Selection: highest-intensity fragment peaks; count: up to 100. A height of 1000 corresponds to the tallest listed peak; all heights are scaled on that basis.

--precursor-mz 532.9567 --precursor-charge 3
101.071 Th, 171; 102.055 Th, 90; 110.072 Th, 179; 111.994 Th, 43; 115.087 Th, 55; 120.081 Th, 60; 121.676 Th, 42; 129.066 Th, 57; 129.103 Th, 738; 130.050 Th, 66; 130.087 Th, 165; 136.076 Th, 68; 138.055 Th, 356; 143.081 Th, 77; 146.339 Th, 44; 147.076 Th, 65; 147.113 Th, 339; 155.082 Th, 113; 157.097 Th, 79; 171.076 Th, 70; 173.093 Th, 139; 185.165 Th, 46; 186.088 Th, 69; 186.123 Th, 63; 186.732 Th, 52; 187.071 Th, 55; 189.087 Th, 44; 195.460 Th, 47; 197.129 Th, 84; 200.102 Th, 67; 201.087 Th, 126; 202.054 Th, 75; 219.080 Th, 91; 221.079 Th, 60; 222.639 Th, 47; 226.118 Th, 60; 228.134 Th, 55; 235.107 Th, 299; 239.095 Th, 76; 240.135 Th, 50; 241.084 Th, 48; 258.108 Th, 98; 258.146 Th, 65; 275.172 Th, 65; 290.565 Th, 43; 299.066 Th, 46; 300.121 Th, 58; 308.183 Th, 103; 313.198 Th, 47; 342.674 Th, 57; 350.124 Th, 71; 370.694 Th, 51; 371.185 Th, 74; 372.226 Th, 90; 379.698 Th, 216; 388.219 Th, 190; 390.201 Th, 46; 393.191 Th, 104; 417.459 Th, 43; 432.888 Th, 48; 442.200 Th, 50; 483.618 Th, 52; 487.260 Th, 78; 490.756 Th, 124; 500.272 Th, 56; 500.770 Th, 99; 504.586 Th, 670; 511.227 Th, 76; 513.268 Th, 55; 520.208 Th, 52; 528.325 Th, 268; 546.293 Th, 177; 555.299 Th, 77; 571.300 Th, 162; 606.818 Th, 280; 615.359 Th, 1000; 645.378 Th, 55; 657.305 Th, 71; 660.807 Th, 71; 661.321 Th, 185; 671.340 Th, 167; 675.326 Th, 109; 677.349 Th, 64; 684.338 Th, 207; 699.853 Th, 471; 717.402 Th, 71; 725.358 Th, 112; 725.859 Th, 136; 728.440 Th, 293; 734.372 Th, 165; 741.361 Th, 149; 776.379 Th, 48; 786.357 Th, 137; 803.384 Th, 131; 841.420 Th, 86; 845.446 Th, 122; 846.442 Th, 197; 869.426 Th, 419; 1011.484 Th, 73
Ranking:
1. GVRNQEGQISGARPK (99%)
Error: -0.6 ppm | Explained intensity: 35% | Cleavages seen: 10 of 14 | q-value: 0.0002 | Organism: Homo sapiens | Neutral mass: 1595.848 Da | Residues the ladder does not order: G1-V2, N4-Q5, G11-R13
Fragment annotation: 147.11 -> y1 | 528.33 -> y5 | 615.36 -> y6 | 308.18 -> y6^2 | 728.44 -> y7 | 157.10 -> b2 | 313.20 -> b3 | 555.30 -> b5 | 684.34 -> b6 | 342.67 -> b6^2 | 741.36 -> b7 | 371.19 -> b7^2 | 869.43 -> b8 | 677.35 -> b13^2 | 130.09 -> y1-NH3 | 513.27 -> y10-NH3^2 | 129.10 -> a2 | 240.14 -> ISG-H2O internal | 258.15 -> ISG internal | 101.07 -> imm Q | 102.06 -> imm E

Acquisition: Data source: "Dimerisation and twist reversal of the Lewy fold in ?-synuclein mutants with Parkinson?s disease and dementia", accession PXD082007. Species: Homo sapiens. Sample conditions: material: brain; extract: sarkosyl-insoluble fraction; method: label-free LC-MS/MS, Q Exactive Plus. The peptides result from digestion with trypsin. Peptides were fragmented with HCD.